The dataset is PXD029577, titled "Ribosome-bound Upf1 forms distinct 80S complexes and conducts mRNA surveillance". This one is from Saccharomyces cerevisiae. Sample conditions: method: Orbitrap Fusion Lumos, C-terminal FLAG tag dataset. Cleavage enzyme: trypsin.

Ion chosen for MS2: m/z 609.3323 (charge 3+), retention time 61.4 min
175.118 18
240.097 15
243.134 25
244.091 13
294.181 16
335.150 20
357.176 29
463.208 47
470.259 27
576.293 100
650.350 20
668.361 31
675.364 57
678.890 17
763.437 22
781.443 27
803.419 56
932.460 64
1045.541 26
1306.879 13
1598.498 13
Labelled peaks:
175.118: y1
335.150: y2
463.208: y3
576.293: y4
675.364: y5
803.419: y6
932.460: y7
1045.541: y8
244.091: b2
357.176: b3
470.259: b4
668.361: b6
781.443: b7
650.350: b6-H2O
763.437: b7-H2O
243.134: internal LE
Sequence: QDILPTILEQVIQC(cam)R - confident, 99%
Mods: carbamidomethylation on C14
Molecular formula: C79H136N22O25S
Monoisotopic mass: 1824.9768 Da
Mass error: -0.9 ppm
Cleavages seen: 12 of 14
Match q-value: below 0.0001
Observed mass: 1824.975 Da